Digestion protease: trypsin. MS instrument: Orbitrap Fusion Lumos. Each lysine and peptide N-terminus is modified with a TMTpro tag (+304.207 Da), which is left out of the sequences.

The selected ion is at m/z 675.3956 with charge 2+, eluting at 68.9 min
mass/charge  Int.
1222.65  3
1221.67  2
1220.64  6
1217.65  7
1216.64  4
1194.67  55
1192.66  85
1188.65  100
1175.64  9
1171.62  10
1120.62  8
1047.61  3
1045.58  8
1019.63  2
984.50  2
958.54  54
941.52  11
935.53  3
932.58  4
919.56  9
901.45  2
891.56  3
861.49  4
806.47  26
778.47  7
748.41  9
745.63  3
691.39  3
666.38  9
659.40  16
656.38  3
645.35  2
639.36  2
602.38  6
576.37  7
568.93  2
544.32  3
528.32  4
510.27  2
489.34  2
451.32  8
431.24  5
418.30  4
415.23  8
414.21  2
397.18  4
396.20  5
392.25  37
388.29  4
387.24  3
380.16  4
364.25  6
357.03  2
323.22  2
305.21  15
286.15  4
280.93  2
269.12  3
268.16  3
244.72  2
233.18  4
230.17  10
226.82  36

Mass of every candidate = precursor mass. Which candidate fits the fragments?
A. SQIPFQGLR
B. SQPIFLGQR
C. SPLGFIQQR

C fits best. b and y ions matched: 2 for A, 3 for B and 12 for C.

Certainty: confident, 99%
Identified fragments: [(268.16, "internal-PLG"), (286.15, "y2-NH3"), (305.21, "tag ion"), (364.25, "a1"), (392.25, "b1"), (414.21, "y3-NH3"), (415.23, "internal-PLGF"), (431.24, "y3"), (528.32, "internal-PLGFI"), (544.32, "y4"), (602.38, "b3"), (656.38, "internal-PLGFIQ"), (659.40, "b4"), (691.39, "y5"), (748.41, "y6"), (778.47, "a5"), (806.47, "b5"), (861.49, "y7"), (891.56, "a6"), (919.56, "b6"), (941.52, "y8-NH3"), (958.54, "y8"), (1047.61, "b7")]